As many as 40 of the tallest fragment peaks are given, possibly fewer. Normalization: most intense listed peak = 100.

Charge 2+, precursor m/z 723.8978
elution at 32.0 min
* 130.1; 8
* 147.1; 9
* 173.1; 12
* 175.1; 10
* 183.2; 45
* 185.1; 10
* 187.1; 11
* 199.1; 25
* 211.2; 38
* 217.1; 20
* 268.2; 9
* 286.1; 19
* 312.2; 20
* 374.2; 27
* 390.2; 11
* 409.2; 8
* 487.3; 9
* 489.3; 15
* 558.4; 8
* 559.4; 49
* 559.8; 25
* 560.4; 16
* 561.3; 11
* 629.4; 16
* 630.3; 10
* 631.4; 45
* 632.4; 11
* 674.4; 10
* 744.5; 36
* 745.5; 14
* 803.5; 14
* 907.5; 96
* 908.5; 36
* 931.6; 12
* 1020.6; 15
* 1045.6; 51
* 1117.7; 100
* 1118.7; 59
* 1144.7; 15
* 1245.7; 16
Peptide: ESIPIYIAAVNEK (very high, 99%)
Monoisotopic mass: 1445.7766 Da | Error: +3.1 ppm | Species: Nitrosopumilus maritimus | Precursor neutral mass: 1445.781 Da | Residues whose order the peaks leave open: E1-S2, N11-E12
Annotation: y1 = 147.1, y3 = 390.2, y4 = 489.3, y5 = 560.4, y6 = 631.4, y7 = 744.5, y8 = 907.5, y9 = 1020.6, y10 = 1117.7, y10^2+ = 559.4, b2 = 217.1, y1-17 = 130.1, b2-18 = 199.1, b3-18 = 312.2, b4-18 = 409.2, y6 M+1 = 632.4, y7 M+1 = 745.5, y8 M+1 = 908.5, y10 M+1 = 1118.7

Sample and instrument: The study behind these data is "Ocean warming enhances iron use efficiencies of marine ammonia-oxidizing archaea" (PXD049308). Taxonomy: Nitrosopumilus maritimus SCM1. Conditions of this sample: strain: SCM1; material: whole cells; medium: trace metal clean medium with 1 mM ammonia. Protease used: trypsin. The mass spectrometer used for acquisition was Orbitrap Fusion. Fragment masses are of low resolution, good to about 0.5 m/z.